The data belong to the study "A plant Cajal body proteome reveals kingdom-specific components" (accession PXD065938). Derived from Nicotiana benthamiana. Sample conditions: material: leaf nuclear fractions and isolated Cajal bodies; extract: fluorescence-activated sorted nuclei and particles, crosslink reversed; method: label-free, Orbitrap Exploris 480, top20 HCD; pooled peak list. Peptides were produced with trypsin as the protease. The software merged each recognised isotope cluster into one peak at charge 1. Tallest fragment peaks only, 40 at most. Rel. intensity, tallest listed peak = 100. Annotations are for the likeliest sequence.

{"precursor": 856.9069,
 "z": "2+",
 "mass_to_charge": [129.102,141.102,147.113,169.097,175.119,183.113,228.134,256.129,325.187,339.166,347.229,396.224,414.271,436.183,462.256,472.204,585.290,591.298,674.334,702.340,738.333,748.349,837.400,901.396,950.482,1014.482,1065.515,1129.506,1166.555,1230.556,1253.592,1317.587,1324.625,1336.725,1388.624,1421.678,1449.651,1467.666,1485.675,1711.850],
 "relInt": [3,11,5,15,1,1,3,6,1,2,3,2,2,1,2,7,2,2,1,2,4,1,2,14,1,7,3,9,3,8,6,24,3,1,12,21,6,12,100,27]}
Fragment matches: 129.102 = y1-H2O, 141.102 = int. PA-CO, 147.113 = y1, 169.097 = int. PA, 228.134 = b3, 256.129 = int. PAS, 325.187 = b4, 347.229 = y3, 396.224 = b5, 462.256 = y4, 472.204 = int. PASTD, 585.290 = int. PASTDI, 591.298 = y5, 674.334 = y6-CH4SO, 738.333 = y6, 837.400 = y7-CH4SO, 901.396 = y7, 950.482 = y8-CH4SO, 1014.482 = y8, 1065.515 = y9-CH4SO, 1129.506 = y9, 1166.555 = y10-CH4SO, 1230.556 = y10, 1253.592 = y11-CH4SO, 1317.587 = y11, 1324.625 = y12-CH4SO, 1388.624 = y12, 1421.678 = y13-CH4SO, 1467.666 = y13-H2O, 1485.675 = y13
ID: AGVPASTDIYM[+15.9949]EDSLK (confidence 99%)
Modified residues: oxidation on M11 | Elemental formula: C73H117N17O28S | Precursor mass error: +1.0 ppm | Matched intensity: 87% | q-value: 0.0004 | Order not shown by the fragments: A1-V3, S14-L15